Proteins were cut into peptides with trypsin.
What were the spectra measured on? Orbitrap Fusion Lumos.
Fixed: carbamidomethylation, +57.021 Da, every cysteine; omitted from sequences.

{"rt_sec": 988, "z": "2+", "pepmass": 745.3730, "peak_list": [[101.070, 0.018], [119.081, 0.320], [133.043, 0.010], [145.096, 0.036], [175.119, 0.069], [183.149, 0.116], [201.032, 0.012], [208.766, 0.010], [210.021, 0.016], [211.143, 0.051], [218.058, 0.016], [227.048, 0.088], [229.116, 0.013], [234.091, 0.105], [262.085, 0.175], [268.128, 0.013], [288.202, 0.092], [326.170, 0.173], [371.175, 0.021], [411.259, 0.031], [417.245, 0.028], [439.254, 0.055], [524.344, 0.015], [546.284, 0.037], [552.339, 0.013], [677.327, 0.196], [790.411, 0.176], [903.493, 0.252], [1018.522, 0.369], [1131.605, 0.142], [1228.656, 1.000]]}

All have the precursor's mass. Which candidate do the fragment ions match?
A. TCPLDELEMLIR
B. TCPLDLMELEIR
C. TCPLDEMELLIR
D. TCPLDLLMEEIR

(D)

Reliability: 0.99
Ion assignments: imm(C(cam)) = 133.043; y1 = 175.119; internal PL-CO = 183.149; internal PL = 211.143; internal LD = 229.116; a2 = 234.091; b2 = 262.085; y2 = 288.202; internal PLD = 326.170; internal CPL = 371.175; y3 = 417.245; internal PLDL = 439.254; y4 = 546.284; internal PLDLL = 552.339; y5 = 677.327; y6 = 790.411; y7 = 903.493; y8 = 1018.522; y9 = 1131.605; y10 = 1228.656